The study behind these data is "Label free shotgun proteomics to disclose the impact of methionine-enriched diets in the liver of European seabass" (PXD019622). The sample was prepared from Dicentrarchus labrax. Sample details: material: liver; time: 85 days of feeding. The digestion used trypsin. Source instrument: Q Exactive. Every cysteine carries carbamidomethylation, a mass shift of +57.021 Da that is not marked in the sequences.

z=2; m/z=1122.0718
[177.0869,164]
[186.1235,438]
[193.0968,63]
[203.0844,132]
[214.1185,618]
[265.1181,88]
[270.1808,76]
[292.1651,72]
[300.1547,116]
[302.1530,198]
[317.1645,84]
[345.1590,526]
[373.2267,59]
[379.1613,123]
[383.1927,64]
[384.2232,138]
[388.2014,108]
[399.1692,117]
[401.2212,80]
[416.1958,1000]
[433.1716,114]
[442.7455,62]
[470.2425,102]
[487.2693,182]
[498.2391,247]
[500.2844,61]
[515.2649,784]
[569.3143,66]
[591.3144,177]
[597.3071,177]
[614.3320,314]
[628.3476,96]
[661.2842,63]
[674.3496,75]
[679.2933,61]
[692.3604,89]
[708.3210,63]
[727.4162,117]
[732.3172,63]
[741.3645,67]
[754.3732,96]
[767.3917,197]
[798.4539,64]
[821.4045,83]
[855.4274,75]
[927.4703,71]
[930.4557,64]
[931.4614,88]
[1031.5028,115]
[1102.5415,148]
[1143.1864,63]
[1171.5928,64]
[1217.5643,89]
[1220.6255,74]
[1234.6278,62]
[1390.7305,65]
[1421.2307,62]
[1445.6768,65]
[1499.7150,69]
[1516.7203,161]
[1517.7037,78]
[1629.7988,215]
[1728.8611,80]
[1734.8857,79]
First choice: NVMAVVIADIDATYKELGYTG - very high
Modified residues: none
Molecular formula: C100H159N23O33S
Theoretical neutral mass: 2242.1191 Da
Error: +4.4 ppm
Share of listed intensity explained: 73%
Bond coverage: 13 of 20
Species: Dicentrarchus labrax
Precursor neutral mass: 2242.129 Da
Stretches of unproven order: N1-V2, D9-I10, K15-Y19, T20-G21
Identified fragments: 177.0869 (y2+); 767.3917 (y7+); 930.4557 (y8+); 1031.5028 (y9+); 1102.5415 (y10+); 1217.5643 (y11+); 1445.6768 (y13+); 1516.7203 (y14+); 1629.7988 (y15+); 1728.8611 (y16+); 214.1185 (b2+); 345.1590 (b3+); 416.1958 (b4+); 515.2649 (b5+); 614.3320 (b6+); 727.4162 (b7+); 798.4539 (b8+); 379.1613 (y4-H2O+); 399.1692 (b4-NH3+); 498.2391 (b5-NH3+); 597.3071 (b6-NH3+); 186.1235 (a2+); 317.1645 (a3+); 388.2014 (a4+); 487.2693 (a5+); 203.0844 (int(MA)); 265.1181 (int(TY)); 270.1808 (int(AVV)); 292.1651 (int(YK)); 300.1547 (int(IAD)); 302.1530 (int(VMA)); 401.2212 (int(VMAV))